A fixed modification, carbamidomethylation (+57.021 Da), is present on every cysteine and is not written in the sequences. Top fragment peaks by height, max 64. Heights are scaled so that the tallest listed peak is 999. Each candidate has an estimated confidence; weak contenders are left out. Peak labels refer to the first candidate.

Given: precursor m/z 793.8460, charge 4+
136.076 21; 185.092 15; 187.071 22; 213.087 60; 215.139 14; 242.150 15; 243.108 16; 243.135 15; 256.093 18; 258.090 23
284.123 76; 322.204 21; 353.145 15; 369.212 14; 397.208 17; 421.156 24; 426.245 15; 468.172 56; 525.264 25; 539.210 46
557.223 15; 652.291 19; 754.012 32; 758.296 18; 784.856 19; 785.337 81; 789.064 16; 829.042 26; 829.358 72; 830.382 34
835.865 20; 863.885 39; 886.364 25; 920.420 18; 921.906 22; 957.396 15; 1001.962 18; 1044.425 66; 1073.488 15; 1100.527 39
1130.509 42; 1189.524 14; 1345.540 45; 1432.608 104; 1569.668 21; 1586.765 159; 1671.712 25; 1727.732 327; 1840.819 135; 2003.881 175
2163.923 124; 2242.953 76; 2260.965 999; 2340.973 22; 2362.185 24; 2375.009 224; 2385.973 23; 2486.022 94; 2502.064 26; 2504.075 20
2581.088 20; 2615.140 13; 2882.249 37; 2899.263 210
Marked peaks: 426.245 = y4+; 1100.527 = y10+; 1432.608 = y13+; 1569.668 = y14+; 785.337 = y14++; 835.865 = y15++; 1727.732 = y16+; 1840.819 = y17+; 2003.881 = y18+; 2163.923 = y19+; 2260.965 = y20+; 2375.009 = y21+; 2899.263 = y26+; 187.071 = b2+; 557.223 = b6+; 2242.953 = y20-H2O+; 2486.022 = y22-NH3+; 2882.249 = y26-NH3+; 256.093 = b3-H2O+; 353.145 = b4-H2O+; 468.172 = b5-H2O+; 539.210 = b6-H2O+; 652.291 = b7-H2O+; 185.092 = internal SP; 213.087 = internal PD; 242.150 = internal LQ; 243.108 = internal QN; 258.090 = internal PC; 284.123 = internal PDA; 397.208 = internal PDAL; 421.156 = internal PCY; 525.264 = internal PDALQ; 136.076 = imm. Y
ID: EGSPDALQNPCYIGTHGCDTN[+0.9840]AACRPGPR (probable)
Mods: deamidation on N21 | Calculated monoisotopic mass: 3171.3557 Da | Mass error: -0.2 ppm | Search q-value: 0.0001 | Protein's organism: Homo sapiens

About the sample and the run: Derived from Homo sapiens. The sample: material: laser-microdissected glomeruli (FFPE kidney biopsy). The proteins underwent trypsin digestion.